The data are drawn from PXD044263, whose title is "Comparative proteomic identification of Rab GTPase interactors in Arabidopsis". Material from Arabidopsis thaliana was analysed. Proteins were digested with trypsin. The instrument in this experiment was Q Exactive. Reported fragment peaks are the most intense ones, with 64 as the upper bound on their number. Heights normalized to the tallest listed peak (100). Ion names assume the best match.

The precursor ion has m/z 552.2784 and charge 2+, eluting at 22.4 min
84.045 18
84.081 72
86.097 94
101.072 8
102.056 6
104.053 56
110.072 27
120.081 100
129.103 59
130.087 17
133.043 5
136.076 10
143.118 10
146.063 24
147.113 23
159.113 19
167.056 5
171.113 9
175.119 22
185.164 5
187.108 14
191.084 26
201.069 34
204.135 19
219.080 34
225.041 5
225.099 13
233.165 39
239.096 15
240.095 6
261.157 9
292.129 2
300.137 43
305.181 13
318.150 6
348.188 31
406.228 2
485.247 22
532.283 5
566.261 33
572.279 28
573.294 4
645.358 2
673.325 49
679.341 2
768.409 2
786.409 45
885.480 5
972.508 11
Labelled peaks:
147.113	y1
204.135	y2
261.157	y3
348.188	y4
485.247	y5
572.279	y6
673.325	y7
786.409	y8
885.480	y9
972.508	y10
219.080	b2
318.150	b3
532.283	b5
129.103	y1-H2O
130.087	y1-NH3
187.108	y2-NH3
768.409	y8-H2O
201.069	b2-H2O
300.137	b3-H2O
191.084	a2
225.099	SH internal
84.081	immonium K-NH3
86.097	immonium L/I
104.053	immonium M
110.072	immonium H
Rank 1: MSVLTSHSGGK
Reliability: confident
Close rivals: none in contention
Mods: none | Precursor error: -1.7 ppm | Cleavages seen: 10 of 10 | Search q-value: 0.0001 | Neutral mass: 1102.542 Da